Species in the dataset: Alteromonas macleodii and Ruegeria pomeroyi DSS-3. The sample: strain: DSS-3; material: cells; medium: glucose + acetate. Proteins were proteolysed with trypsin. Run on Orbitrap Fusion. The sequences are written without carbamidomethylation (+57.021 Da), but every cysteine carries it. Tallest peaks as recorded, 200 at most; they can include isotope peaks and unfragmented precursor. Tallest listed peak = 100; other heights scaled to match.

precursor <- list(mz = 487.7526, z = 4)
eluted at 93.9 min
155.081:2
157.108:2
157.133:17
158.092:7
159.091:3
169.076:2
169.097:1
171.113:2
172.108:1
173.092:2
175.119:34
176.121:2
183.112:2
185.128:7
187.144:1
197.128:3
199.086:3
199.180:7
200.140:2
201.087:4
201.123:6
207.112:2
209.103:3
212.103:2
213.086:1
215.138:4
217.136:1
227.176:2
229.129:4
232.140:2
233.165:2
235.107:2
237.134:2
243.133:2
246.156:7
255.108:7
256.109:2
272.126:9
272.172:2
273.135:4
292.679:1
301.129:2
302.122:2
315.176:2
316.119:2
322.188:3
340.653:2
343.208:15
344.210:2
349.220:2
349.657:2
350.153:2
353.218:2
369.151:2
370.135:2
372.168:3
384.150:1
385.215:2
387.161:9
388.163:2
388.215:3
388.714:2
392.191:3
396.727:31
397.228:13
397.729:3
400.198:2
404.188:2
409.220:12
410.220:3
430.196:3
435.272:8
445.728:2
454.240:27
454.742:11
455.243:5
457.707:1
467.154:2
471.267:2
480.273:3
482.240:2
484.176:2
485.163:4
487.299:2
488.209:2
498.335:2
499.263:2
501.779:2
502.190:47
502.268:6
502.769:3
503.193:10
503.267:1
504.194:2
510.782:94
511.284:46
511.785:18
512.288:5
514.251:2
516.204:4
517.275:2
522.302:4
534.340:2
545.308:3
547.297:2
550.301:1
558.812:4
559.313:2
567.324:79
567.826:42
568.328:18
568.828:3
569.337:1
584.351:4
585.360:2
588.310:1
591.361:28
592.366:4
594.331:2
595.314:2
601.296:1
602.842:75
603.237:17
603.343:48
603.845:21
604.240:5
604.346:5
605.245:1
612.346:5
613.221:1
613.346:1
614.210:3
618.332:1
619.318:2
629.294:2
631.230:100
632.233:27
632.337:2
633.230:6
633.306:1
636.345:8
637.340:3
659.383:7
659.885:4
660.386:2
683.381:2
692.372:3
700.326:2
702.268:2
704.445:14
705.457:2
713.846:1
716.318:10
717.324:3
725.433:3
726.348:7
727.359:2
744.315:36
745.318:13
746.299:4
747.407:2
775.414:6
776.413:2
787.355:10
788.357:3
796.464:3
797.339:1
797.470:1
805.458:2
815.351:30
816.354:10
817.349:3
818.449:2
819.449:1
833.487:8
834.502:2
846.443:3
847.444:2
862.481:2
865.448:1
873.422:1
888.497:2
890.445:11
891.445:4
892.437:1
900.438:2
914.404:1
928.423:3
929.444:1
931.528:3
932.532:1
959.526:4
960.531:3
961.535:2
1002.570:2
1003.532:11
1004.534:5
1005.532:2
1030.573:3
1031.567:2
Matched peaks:
157.108	y1-18
157.133	internal LA-28
158.092	y1-17
175.119	y1
176.121	y1 isotope
185.128	internal LA
199.180	internal IL-28
207.112	internal YA-28
215.138	internal EL-28
227.176	internal IL
229.129	y2-17
235.107	internal YA
243.133	internal EL
246.156	y2
255.108	b2-17
256.109	b2-17 isotope
316.119	b5^2
369.151	b3-18
370.135	b3-17
387.161	b3
388.163	b3 isotope
388.215	y6-17^2
388.714	y6-17^2 isotope
392.191	y3-17
396.727	y6^2
397.228	y6^2 isotope
397.729	y6^2 2nd isotope
409.220	y3
410.220	y3 isotope
445.728	y7-17^2
454.240	y7^2
454.742	y7^2 isotope
455.243	y7^2 2nd isotope
484.176	b4-18
485.163	b4-17
499.263	internal LDRN
501.779	y8-18^2
502.190	b4
502.268	y8-17^2
502.769	y8-17^2 isotope
503.193	b4 isotope
503.267	y8-17^2 2nd isotope
504.194	b4 2nd isotope
510.782	y8^2
511.284	y8^2 isotope
511.785	y8^2 2nd isotope
512.288	y8^2 3rd isotope
516.204	internal RDDE
522.302	y4
547.297	internal RNIY
558.812	y9-17^2
559.313	y9-17^2 isotope
567.324	y9^2
567.826	y9^2 isotope
568.328	y9^2 2nd isotope
568.828	y9^2 3rd isotope
594.331	y10-17^2
602.842	y10^2
603.237	a5
603.343	y10^2 isotope
603.845	y10^2 2nd isotope
604.240	a5 isotope
604.346	y10^2 3rd isotope
605.245	a5 2nd isotope
613.221	b5-18
614.210	b5-17
619.318	y5-17
631.230	b5
632.233	b5 isotope
636.345	y5
659.383	y11^2
659.885	y11^2 isotope
660.386	y11^2 2nd isotope
713.846	b12^2
716.318	a6
717.324	a6 isotope
744.315	b6
745.318	b6 isotope
775.414	y6-17
776.413	y6-17 isotope
787.355	a7
788.357	a7 isotope
797.339	b7-18
815.351	b7
816.354	b7 isotope
890.445	y7-17
891.445	y7-17 isotope
1003.532	y8-17
1004.534	y8-17 isotope
1005.532	y8-17 2nd isotope
Proposed sequence: DRDDELAILDRNIYAR (prob. 0.99)
Mods: none; Error: +0.1 ppm; Share of listed intensity explained: 78%; Bond coverage: 13 of 15; From protein: DNA-directed RNA polymerase subunit beta (rpoB, Q5LMQ5); Residues: 978-993